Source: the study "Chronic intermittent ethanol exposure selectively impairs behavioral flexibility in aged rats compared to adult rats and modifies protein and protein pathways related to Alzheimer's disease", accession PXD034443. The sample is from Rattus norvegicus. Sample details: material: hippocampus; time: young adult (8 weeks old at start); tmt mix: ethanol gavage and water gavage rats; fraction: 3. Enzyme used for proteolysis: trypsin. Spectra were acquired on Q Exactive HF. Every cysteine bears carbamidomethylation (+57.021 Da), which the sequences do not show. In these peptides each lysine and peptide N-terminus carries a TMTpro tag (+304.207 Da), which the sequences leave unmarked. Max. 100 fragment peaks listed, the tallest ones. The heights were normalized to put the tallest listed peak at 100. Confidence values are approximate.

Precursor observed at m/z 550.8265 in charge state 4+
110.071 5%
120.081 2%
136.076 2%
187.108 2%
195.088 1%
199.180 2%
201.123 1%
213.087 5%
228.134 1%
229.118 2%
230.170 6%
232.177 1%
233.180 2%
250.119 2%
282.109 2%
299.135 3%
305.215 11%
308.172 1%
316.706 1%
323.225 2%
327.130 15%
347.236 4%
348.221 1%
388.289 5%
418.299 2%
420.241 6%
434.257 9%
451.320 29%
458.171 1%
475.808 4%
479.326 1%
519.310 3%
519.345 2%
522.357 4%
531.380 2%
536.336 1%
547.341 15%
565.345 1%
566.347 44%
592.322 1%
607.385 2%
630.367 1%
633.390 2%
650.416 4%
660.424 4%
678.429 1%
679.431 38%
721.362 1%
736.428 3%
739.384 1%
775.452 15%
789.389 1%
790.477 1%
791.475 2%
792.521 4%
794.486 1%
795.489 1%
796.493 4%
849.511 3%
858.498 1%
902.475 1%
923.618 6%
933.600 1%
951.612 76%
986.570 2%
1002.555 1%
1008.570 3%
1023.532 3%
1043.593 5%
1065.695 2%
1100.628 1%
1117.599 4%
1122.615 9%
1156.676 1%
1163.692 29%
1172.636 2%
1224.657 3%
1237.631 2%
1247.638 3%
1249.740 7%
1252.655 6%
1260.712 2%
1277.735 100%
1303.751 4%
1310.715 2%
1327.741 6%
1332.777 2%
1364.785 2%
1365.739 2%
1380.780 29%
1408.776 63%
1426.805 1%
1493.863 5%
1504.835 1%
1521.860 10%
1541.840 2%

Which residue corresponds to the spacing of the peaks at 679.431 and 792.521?
The spacing comes out at 113.090. That corresponds to leucine or isoleucine (L/I), residue mass 113.084.

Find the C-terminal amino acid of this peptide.
Lysine, written K.

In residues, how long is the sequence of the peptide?
11 residues.

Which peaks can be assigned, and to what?
1277.735 -> b6, 951.612 -> b3, 1408.776 -> b7, 566.347 -> y2, 679.431 -> y3, 1163.692 -> b5, 1380.780 -> a7, 451.320 -> y1, 327.130 -> PDN internal, 305.215 -> cleaved tag, 1521.860 -> b8, 1249.740 -> a6, 420.241 -> b1, 923.618 -> a3, 213.087 -> PD internal, 1493.863 -> a8, 792.521 -> y4, 519.310 -> b2, 229.118 -> LD internal, 1260.712 -> b6-NH3, 458.171 -> PDNM internal, 1504.835 -> b8-NH3, 933.600 -> b3-H2O, 630.367 -> b6-H2O^2, 201.123 -> LD-CO internal

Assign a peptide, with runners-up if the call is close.
1) DVKPDNMLLDK [0.99]

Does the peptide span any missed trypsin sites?
None were missed.